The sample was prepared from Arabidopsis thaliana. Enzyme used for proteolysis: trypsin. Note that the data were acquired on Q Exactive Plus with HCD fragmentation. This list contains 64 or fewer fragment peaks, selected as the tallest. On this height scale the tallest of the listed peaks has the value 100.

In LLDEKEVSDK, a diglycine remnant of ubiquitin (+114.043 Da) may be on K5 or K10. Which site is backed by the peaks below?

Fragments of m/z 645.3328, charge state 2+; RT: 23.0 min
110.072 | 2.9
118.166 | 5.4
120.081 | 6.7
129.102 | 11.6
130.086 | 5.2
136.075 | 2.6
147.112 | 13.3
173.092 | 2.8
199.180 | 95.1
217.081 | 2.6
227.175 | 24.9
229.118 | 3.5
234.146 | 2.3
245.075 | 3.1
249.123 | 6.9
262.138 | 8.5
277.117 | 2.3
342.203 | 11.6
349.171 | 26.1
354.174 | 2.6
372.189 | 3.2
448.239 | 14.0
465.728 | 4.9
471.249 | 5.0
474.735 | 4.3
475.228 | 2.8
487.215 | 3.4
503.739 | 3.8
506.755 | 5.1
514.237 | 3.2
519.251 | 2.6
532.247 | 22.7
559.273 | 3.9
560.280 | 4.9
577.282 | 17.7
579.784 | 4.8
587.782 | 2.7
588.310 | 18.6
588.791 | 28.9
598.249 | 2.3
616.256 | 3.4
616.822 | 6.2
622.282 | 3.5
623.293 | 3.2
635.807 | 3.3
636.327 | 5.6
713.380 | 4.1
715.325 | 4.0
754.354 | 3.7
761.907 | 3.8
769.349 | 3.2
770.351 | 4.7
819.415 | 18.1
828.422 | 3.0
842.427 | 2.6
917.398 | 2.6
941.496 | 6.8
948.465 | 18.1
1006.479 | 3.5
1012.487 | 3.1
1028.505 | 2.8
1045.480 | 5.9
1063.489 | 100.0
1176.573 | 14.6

The assignment to K5 agrees with y3 at 349.171, y4 at 448.239 and y5 at 577.282, while the assignment to K10 does not. The peptide is LLDEK(gg)EVSDK, with the modification on K5.

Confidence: very strong, 99%
Ion assignments: 147.112 y1 +K | 262.138 y2 +D | 349.171 y3 +S | 448.239 y4 +V | 577.282 y5 +E | 819.415 y6 +K(gg) | 948.465 y7 +E | 474.735 y7++ | 1063.489 y8 +D | 532.247 y8++ | 1176.573 y9 +L | 588.791 y9++ | 227.175 b2 +LL | 342.203 b3 +D | 471.249 b4 +E | 713.380 b5 +K(gg) | 842.427 b6 +E | 941.496 b7 +V | 129.102 y1-H2O | 130.086 y1-NH3 | 559.273 y5-H2O | 465.728 y7-H2O++ | 1045.480 y8-H2O | 579.784 y9-H2O++ | 199.180 a2 | 636.327 p-H2O++ | 217.081 DE-CO internal | 229.118 LD internal | 245.075 DE internal | 354.174 EK(gg)-H2O internal | 372.189 EK(gg) internal | 487.215 DEK(gg) internal | 616.256 DEK(gg)E internal